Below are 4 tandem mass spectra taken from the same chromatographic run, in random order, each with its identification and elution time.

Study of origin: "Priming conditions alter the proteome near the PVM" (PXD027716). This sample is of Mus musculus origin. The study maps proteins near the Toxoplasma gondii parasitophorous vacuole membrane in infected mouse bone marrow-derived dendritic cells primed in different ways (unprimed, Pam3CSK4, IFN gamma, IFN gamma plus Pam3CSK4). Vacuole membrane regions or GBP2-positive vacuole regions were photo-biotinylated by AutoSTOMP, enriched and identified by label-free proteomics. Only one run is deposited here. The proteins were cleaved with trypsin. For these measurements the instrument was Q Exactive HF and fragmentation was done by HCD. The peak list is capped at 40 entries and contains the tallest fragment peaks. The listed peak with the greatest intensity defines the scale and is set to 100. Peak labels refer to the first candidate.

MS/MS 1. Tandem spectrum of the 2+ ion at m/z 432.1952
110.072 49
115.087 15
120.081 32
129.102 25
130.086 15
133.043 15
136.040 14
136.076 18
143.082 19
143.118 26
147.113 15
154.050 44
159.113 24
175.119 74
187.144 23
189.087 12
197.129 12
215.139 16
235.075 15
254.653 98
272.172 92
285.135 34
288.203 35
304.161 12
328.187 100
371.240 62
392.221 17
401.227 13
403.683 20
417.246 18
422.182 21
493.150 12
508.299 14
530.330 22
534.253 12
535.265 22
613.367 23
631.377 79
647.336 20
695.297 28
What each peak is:
ion	m/z
y(1) +R	175.119
y(2) +P	272.172
y(3) +V	371.240
y(4) +H	508.299
y(4)++	254.653
y(5)++ +F	328.187
y(6)++ +C[+47.9847]	403.683
b(4)	493.150
VP internal	197.129
FH internal	285.135
Imm-H	110.072
Imm-F	120.081
Interpretation: GC[+47.9847]FHVPR (90%)
Retention time: 26.6 min

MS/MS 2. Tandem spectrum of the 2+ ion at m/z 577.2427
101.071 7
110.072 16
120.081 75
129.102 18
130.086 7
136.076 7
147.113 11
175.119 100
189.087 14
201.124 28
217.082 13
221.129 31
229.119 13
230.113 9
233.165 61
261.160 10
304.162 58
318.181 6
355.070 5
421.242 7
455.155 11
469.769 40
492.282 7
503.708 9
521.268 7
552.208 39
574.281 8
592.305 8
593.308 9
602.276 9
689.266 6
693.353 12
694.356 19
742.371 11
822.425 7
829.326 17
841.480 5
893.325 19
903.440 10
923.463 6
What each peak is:
ion	m/z
y(1) +R	175.119
y(2) +E	304.162
y(3) +C[+47.9847]	455.155
y(4) +P	552.208
y(5) +H	689.266
y(7) +GM[+15.9949]	893.325
y(8)++ +L	503.708
b(2) +FL	261.160
b(3) +G	318.181
b(5) +M[+15.9949]H	602.276
y(7)-CH4SO	829.326
a(2)	233.165
a(5)	574.281
Imm-H	110.072
Imm-F	120.081
Interpretation: FLGM[+15.9949]HPC[+47.9847]ER (90%)
Retention time: 25.5 min

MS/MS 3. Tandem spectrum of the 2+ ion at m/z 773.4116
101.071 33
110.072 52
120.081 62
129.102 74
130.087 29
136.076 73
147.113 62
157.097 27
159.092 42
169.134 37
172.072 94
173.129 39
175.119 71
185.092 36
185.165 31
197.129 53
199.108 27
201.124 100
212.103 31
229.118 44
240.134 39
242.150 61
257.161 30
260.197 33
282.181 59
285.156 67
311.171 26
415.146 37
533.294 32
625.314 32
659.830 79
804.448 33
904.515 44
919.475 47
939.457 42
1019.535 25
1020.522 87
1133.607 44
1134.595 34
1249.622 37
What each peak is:
ion	m/z
y(1) +K	147.113
y(2) +L	260.197
y(5) +SDA	533.294
y(8) +SAI	804.448
y(9) +N[+0.9840]	919.475
y(10) +T	1020.522
y(11) +L	1133.607
b(2) +GN	172.072
b(3) +I	285.156
y(1)-H2O	129.102
y(1)-NH3	130.087
a(3)	257.161
Imm-Q	101.071
Interpretation: GNIQLTN[+0.9840]SAISDALK (99%)
Retention time: 54.4 min

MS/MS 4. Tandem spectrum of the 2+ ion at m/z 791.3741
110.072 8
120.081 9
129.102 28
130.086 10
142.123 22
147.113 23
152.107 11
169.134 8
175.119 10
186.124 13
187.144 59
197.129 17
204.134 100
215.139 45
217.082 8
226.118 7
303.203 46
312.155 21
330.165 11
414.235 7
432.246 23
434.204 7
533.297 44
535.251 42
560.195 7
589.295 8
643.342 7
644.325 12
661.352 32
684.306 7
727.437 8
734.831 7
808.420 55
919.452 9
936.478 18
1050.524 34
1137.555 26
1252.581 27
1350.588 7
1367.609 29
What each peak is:
ion	m/z
y(1) +K	147.113
y(2) +G	204.134
y(3) +V	303.203
y(4) +E	432.246
y(5) +T	533.297
y(6) +Q	661.352
y(7) +F	808.420
y(8) +Q	936.478
y(9) +N	1050.524
y(10) +S	1137.555
y(11) +N[+0.9840]	1252.581
y(12) +D	1367.609
y(12)++	684.306
y(13)++ +T	734.831
b(2) +LT	215.139
b(3) +D	330.165
y(1)-H2O	129.102
y(1)-NH3	130.086
y(2)-H2O	186.124
y(4)-H2O	414.235
y(6)-H2O	643.342
y(6)-NH3	644.325
y(8)-NH3	919.452
y(12)-NH3	1350.588
b(2)-H2O	197.129
b(3)-H2O	312.155
a(2)	187.144
TD internal	217.082
Imm-F	120.081
Interpretation: LTDN[+0.9840]SNQFQTEVGK (99%)
Retention time: 37.5 min